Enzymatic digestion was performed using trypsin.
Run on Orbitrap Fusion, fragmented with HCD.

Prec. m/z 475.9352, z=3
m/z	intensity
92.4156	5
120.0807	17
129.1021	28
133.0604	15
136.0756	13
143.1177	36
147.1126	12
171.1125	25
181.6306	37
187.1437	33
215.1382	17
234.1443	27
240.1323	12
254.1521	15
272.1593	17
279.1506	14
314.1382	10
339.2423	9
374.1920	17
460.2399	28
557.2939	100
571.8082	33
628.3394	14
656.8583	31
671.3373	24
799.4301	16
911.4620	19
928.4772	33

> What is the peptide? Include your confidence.
LGITIEKNPPESK, probability 99%

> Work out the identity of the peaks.
y5: 557.29
a2: 143.12
y8: 928.48
y10++: 571.81
IT-CO internal: 187.14
y12++: 656.86
y1-H2O: 129.10
y4: 460.24
y2: 234.14
b2: 171.11
y6: 671.34
GIT internal: 272.16
IT internal: 215.14
y7: 799.43
GIT-H2O internal: 254.15
y5++: 279.15
y11++: 628.34
y1: 147.11